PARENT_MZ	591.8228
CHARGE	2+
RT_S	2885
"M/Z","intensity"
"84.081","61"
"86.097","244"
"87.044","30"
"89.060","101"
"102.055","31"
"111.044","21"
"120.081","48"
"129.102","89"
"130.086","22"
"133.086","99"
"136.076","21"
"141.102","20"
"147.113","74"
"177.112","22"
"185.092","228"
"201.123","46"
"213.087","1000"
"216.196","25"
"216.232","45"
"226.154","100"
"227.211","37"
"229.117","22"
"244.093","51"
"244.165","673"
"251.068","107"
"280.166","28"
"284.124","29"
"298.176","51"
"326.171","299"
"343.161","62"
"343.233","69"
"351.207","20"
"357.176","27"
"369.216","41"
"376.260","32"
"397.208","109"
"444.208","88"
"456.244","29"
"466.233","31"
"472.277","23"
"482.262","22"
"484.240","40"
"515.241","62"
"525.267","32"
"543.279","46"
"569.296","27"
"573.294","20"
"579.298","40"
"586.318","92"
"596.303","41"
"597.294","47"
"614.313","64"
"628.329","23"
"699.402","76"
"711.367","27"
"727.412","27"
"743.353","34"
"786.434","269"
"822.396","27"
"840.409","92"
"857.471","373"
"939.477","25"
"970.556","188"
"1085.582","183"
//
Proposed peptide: PDIASLNEVPK, confident
PTMs: none; Calculated mass: 1181.6292 Da; Mass error: +1.6 ppm; Backbone bonds with an ion: 10 of 10; Precursor neutral mass: 1181.631 Da; Peptide ends: one end was not made by the enzyme
Annotated peaks:
147.113: y1
244.165: y2
343.233: y3
472.277: y4
586.318: y5
699.402: y6
786.434: y7
857.471: y8
970.556: y9
1085.582: y10
213.087: b2
326.171: b3
397.208: b4
484.240: b5
711.367: b7
840.409: b8
939.477: b9
129.102: y1-H2O
130.086: y1-NH3
226.154: y2-H2O
569.296: y5-NH3
466.233: b5-H2O
822.396: b8-H2O
185.092: a2
298.176: a3
369.216: a4
456.244: a5
201.123: int SL
229.117: int DI
244.093: int NE
343.161: int NEV
357.176: int LNE
444.208: int SLNE
84.081: immonium K-NH3
86.097: immonium L/I
102.055: immonium E

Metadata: Digestion protease: trypsin. Instrument: Orbitrap Fusion (fragmentation by HCD).